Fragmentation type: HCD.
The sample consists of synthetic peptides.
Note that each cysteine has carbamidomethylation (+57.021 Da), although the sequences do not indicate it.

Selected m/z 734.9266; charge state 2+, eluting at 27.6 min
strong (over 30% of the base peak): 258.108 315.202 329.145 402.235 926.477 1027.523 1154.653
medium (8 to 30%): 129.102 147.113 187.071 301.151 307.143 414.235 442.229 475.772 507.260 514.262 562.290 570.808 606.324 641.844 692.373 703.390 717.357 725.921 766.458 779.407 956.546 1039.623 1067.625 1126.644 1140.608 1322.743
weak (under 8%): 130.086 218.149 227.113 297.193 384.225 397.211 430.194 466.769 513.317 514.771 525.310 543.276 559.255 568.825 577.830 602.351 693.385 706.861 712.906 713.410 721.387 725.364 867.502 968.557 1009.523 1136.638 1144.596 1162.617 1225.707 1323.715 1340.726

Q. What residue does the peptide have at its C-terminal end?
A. Lysine [K].

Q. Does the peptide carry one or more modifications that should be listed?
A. Negative.

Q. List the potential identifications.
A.
1. SRLGVGPVTTVSPAK (prob. 99%)

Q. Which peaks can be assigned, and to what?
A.
  315.202 y3
  1154.653 b12
  402.235 y4
  1067.625 b11
  725.921 prec-H2O 2+
  147.113 y1
  129.102 y1-H2O
  1322.743 b14
  1039.623 a11
  475.772 b10-H2O 2+
  703.390 y7
  956.546 y10
  766.458 b8
  1136.638 b12-H2O
  968.557 b10
  568.825 b12-H2O 2+
  577.830 b12 2+
  602.351 y6
  130.086 y1-NH3
  867.502 b9
  297.193 y3-H2O
  227.113 b2-NH3
  218.149 y2
  525.310 b11-H2O 2+
  1225.707 y13
  513.317 b5
  384.225 y4-H2O

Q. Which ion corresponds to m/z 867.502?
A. The peak at m/z 867.502 is assigned to b9, which represents the first 9 residues (SRLGVGPVT), charge 1+.

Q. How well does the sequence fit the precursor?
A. We calculate m/z 734.9277, so the error is -1.6 ppm.

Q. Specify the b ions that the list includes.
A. b5, b8, b9, b10, b11, b12 and b14.